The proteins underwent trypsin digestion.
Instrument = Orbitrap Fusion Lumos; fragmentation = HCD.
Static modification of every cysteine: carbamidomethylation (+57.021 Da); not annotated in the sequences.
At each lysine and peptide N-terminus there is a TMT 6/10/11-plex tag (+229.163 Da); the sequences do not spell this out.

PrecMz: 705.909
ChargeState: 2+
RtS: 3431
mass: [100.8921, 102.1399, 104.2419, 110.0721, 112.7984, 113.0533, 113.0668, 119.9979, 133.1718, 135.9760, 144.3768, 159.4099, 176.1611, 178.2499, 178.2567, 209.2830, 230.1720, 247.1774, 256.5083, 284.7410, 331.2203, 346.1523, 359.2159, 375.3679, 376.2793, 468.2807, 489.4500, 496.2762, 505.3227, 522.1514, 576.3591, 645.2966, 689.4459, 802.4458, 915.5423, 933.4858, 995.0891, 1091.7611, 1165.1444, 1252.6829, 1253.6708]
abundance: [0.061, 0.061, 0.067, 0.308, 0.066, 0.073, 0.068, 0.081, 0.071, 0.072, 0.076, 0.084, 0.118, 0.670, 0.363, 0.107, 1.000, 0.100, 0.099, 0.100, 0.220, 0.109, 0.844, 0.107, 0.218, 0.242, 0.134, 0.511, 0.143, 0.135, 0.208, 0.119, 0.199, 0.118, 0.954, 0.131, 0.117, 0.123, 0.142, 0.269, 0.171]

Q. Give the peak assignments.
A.
y_1 +K: 376.2793
y_2 +E: 505.3227
y_3 +A: 576.3591
y_4 +L: 689.4459
y_6 +PE: 915.5423
b_1 +E: 359.2159
b_2 +H: 496.2762
a_1: 331.2203
a_2: 468.2807
immonium H: 110.0721
whole tag: 230.1720

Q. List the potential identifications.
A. EHPELAEK - 99%